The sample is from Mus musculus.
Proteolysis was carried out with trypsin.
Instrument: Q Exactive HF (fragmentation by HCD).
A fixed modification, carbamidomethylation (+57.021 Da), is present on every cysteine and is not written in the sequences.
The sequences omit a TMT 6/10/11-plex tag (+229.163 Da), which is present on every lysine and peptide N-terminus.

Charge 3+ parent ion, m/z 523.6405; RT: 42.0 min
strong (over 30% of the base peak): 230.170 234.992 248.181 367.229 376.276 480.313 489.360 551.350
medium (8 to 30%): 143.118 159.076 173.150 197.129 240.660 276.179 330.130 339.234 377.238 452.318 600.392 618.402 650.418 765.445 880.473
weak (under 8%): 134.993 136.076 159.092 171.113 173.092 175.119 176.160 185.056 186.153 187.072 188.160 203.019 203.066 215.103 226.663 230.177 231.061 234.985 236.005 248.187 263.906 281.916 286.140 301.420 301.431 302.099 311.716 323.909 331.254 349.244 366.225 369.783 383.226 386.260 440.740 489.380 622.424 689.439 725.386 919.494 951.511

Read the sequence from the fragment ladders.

The precursor, m/z 523.6405 with charge state 3+, has neutral mass 1567.900 Da.

y-ion series, C-terminus onward, starting at 19.018 (water plus a proton):
y1 376.276: +357.258 = K(+229.16)
y2 489.360: +113.084 = L/I
y3 618.402: +129.042 = E
y4 689.439: +71.037 = A
y6 919.494: +230.055 = a gap consistent with D + D
From the last y ion to the intact peptide (MH+): 649.41 = a gap, not read here

The b series goes from the N-terminus, and its starting value is a proton (1.007):
b1 367.229: +366.222 = H with the terminal +229.16
b2 480.313: +113.084 = L/I
b3 551.350: +71.037 = A
b4 650.418: +99.068 = V
b5 765.445: +115.027 = D
b6 880.473: +115.028 = D
b7 951.511: +71.038 = A
What is left from the last b ion to MH+ less water: 599.39 = a gap, not read here

The matched sequence, HLAVDDAELK, has a theoretical mass of 1567.898 Da. The ladders do not distinguish L from I.

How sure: almost certain
Annotated peaks: 143.118 is int AV-CO | 159.076 is int DA-CO | 171.113 is int AV | 187.072 is int DA | 203.066 is int DD-CO | 215.103 is int VD | 230.170 is intact tag | 231.061 is int DD | 240.660 is b2++ | 276.179 is b3++ | 286.140 is int AVD | 302.099 is int DDA | 330.130 is int VDD | 339.234 is a1 | 367.229 is b1 | 376.276 is y1 | 383.226 is b5++ | 440.740 is b6++ | 452.318 is a2 | 480.313 is b2 | 489.360 is y2 | 551.350 is b3 | 600.392 is y3-H2O | 618.402 is y3 | 622.424 is a4 | 650.418 is b4 | 689.439 is y4 | 765.445 is b5 | 880.473 is b6 | 919.494 is y6 | 951.511 is b7